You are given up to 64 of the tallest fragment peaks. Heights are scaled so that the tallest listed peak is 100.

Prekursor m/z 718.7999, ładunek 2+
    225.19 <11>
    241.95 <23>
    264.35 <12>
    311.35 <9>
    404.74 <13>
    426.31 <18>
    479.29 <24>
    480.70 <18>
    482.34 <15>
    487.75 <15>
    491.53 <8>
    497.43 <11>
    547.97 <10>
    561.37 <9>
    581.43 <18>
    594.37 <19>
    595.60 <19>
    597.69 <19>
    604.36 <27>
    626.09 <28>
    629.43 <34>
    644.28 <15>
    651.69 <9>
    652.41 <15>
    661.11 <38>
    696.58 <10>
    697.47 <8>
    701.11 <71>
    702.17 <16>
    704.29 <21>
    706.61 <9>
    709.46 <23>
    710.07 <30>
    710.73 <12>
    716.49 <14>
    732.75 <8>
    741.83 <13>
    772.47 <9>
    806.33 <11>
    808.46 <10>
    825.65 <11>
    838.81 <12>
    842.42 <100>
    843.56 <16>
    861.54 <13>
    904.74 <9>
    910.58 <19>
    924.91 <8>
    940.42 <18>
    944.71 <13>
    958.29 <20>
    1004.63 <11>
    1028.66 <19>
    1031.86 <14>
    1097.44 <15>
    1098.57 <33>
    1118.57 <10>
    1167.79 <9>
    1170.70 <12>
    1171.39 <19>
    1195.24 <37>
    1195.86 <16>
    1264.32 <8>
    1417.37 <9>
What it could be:
1. IQS[Phospho]GEFTDSGSTK [99%]
PTMs: phosphorylation on S3; Calculated mass: 1435.5868 Da; Error: -1.1 ppm; Matched intensity: 34%; Bond coverage: 5 of 12; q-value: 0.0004
Fragment matches: 842.42 = y8, 1195.24 = y11, 710.07 = precursor-H2O^2+, 479.29 = y5, 241.95 = b2, 958.29 = b8, 1028.66 = y10, 594.37 = y6, 1171.39 = b11-H2O, 940.42 = b8-H2O, 843.56 = y8 M+1, 644.28 = b6-H3PO4, 1097.44 = y11-H3PO4, 225.19 = b2-NH3, 497.43 = b5-H3PO4, 311.35 = b3-H3PO4

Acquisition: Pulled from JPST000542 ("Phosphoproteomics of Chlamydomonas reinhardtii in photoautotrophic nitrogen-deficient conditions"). Phosphopeptide-enriched digests of Chlamydomonas cells analysed by LC-MS/MS on an LTQ Orbitrap. Sample conditions: organism: Chlamydomonas reinhardtii; material: cells; genotype: wild type; medium: photoautotrophic, nitrogen-deficient, air with 5% CO2. Enzymatic digestion was performed using trypsin. Acquired on LTQ Orbitrap. Fragment m/z values are accurate only to about 0.5.